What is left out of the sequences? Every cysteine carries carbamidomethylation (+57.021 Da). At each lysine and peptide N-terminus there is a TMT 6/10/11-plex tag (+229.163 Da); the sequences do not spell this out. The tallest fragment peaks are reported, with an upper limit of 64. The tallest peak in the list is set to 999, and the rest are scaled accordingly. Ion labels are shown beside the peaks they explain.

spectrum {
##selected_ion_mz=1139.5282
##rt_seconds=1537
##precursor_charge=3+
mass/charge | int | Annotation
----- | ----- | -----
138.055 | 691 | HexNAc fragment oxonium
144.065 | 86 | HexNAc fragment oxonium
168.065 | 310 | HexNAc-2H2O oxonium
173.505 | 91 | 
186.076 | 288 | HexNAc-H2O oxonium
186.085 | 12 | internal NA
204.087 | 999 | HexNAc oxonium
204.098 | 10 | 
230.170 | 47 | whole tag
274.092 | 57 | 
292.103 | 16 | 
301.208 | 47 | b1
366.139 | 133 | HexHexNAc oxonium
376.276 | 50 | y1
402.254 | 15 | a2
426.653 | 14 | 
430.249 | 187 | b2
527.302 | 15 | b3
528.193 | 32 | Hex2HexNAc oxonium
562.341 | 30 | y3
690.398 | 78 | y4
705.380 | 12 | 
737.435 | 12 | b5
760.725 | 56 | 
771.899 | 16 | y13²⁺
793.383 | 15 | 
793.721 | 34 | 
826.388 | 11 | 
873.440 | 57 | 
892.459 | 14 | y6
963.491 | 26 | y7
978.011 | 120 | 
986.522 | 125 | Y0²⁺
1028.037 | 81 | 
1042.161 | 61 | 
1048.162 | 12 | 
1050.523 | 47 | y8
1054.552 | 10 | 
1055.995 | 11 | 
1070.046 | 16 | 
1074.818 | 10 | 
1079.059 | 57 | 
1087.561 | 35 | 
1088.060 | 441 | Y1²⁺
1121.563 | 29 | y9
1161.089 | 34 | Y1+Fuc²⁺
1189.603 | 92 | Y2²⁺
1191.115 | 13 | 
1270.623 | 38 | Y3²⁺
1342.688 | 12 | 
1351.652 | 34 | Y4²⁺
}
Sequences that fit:
* AEPPLNASASDQGEK, glycosylated (about 1445 Da of glycan, composition uncertain) [90%]
Precursor neutral mass: 3415.563 Da

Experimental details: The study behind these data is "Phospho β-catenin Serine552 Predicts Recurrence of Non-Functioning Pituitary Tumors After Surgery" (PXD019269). The sample was taken from Homo sapiens. Sample details: material: pituitary tumour tissue; clinical group: non-functioning pituitary tumour; extract: TiO2 phosphopeptide enrichment; tmt channels: non-invasive/non-recurrent (126), invasive (127, 129), recurrent (130); fraction: bRPLC fraction 8. For digestion, trypsin was used. Note that the data were acquired on LTQ Orbitrap with HCD fragmentation.